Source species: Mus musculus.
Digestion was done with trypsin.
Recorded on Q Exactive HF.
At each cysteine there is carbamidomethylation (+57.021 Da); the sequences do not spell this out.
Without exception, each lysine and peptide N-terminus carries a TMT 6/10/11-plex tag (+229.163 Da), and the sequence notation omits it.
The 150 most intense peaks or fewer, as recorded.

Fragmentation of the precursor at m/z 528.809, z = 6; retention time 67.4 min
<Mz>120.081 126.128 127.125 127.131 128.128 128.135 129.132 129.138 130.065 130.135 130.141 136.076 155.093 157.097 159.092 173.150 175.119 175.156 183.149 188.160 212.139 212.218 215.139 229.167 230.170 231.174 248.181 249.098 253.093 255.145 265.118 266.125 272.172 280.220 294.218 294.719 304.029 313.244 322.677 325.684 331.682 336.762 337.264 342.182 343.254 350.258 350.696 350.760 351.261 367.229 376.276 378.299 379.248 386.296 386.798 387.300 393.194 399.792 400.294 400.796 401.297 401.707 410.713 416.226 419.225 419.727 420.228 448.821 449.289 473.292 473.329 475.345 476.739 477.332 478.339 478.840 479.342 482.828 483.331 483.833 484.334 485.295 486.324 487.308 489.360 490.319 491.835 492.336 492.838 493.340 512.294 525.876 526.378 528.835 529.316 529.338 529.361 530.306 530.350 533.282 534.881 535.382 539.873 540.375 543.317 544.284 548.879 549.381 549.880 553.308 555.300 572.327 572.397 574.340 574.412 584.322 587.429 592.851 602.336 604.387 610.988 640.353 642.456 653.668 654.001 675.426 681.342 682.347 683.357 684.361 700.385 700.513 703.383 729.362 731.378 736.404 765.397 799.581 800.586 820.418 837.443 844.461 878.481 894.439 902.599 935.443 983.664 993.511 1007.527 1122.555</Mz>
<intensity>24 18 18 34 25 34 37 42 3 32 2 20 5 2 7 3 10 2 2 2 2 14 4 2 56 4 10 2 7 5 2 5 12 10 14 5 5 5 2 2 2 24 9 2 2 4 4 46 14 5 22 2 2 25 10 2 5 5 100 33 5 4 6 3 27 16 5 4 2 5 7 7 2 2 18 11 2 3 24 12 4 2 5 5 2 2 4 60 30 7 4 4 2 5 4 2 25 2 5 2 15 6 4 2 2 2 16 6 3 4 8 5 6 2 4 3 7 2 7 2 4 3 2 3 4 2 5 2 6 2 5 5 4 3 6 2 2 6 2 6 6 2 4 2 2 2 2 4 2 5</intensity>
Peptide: KLVPSLLEDKEYLDHQSGRPR [99%]
Theoretical neutral mass: 3166.8071 Da | Share of listed intensity explained: 68% | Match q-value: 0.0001 | From protein: Glycine N-acyltransferase-like protein (Gm4952, Q5FW57) | Residues: 141-161 | Protein's organism: Mus musculus | Observed mass: 3166.810 Da
What each peak is: reporter ion (126.128) | reporter ion (127.125) | reporter ion (127.131) | reporter ion (128.128) | reporter ion (128.135) | reporter ion (129.132) | reporter ion (129.138) | reporter ion (130.135) | reporter ion (130.141) | imm Y (136.076) | y1 (175.119) | intact tag (230.170) | intact tag isotope (231.174) | internal-DH (253.093) | y2-NH3 (255.145) | internal-HQ (266.125) | y2 (272.172) | b1++ (294.218) | b1++ isotope (294.719) | y6-NH3++ (342.182) | y6++ (350.696) | b2++ (350.760) | b2++ isotope (351.261) | b3++ (400.294) | b3++ isotope (400.796) | b3++ 2nd isotope (401.297) | y7-NH3++ (410.713) | y7++ (419.225) | y7++ isotope (419.727) | y7++ 2nd isotope (420.228) | b4++ (448.821) | internal-DK (473.292) | y8++ (476.739) | b5-H2O++ (483.331) | b5-H2O++ isotope (483.833) | b5-H2O++ 2nd isotope (484.334) | y4 (485.295) | internal-KE (487.308) | b5++ (492.336) | b5++ isotope (492.838) | b5++ 2nd isotope (493.340) | y9++ (533.282) | b6-H2O++ (539.873) | b6-H2O++ isotope (540.375) | b6++ (548.879) | b6++ isotope (549.381) | b6++ 2nd isotope (549.880) | y5-NH3 (555.300) | y5 (572.327) | internal-EDK-H2O (584.322) | b1 (587.429) | internal-EDK (602.336) | b10+++ (604.387) | y14+++ (653.668) | y14+++ isotope (654.001) | y6-NH3 (683.357) | y6-NH3 isotope (684.361) | y6 (700.385) | b2 (700.513) | internal-EDKE (731.378) | internal-DKEY (765.397) | b3 (799.581) | b3 isotope (800.586) | y7-NH3 (820.418) | y7 (837.443) | y8-NH3 (935.443) | b5 (983.664)